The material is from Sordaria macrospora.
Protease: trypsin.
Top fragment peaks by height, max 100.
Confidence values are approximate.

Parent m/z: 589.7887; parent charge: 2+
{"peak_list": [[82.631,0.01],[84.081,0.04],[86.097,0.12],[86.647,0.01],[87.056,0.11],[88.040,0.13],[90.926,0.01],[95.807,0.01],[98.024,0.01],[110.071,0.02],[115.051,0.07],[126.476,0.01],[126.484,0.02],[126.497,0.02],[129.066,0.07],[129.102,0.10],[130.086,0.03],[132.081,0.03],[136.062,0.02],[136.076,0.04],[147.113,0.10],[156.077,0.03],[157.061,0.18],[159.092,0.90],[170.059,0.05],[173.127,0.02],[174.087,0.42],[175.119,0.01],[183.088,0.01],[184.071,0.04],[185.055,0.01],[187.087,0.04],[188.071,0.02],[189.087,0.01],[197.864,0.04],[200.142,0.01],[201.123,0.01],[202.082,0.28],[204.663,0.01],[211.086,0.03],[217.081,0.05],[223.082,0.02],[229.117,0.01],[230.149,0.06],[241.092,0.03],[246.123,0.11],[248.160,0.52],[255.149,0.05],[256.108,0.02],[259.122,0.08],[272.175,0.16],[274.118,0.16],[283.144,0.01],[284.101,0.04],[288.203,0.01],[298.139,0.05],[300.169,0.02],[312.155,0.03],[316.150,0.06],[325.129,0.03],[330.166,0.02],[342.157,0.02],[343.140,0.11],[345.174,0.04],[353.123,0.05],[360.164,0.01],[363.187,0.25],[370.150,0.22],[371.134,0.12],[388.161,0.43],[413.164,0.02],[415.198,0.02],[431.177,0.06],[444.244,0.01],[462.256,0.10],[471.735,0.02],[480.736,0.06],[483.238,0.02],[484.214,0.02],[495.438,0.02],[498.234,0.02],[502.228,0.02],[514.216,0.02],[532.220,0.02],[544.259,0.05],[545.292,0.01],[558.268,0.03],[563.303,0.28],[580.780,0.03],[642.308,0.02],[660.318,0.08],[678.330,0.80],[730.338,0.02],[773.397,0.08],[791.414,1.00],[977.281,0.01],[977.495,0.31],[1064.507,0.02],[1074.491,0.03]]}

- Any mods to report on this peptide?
  None.

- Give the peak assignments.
  147.113 is y(1) | 248.160 is y(2) | 363.187 is y(3) | 462.256 is y(4) | 563.303 is y(5) | 678.330 is y(6) | 791.414 is y(7) | 977.495 is y(8) | 202.082 is b(2) | 388.161 is b(3) | 129.102 is y(1)-H2O | 130.086 is y(1)-NH3 | 230.149 is y(2)-H2O | 345.174 is y(3)-H2O | 444.244 is y(4)-H2O | 545.292 is y(5)-H2O | 660.318 is y(6)-H2O | 773.397 is y(7)-H2O | 480.736 is y(8)-NH3++ | 184.071 is b(2)-H2O | 185.055 is b(2)-NH3 | 370.150 is b(3)-H2O | 371.134 is b(3)-NH3 | 483.238 is b(4)-H2O | 484.214 is b(4)-NH3 | 87.056 is a(1) | 174.087 is a(2) | 360.164 is a(3) | 580.780 is parent-H2O++ | 173.127 is internal TV-CO | 189.087 is internal DT-CO | 201.123 is internal TV | 217.081 is internal DT | 229.117 is internal ID | 246.123 is internal SW-CO | 256.108 is internal SW-H2O | 272.175 is internal WI-CO | 274.118 is internal SW | 298.139 is internal DTV-H2O | 300.169 is internal WI | 312.155 is internal IDT-H2O | 316.150 is internal DTV | 330.166 is internal IDT | 415.198 is internal WID | 431.177 is internal DTVD | 502.228 is internal SWID | 84.081 is imm(K-NH3) | 86.097 is imm(L/I) | 88.040 is imm(D) | 159.092 is imm(W)

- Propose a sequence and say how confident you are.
  NSWIDTVDTK (99%)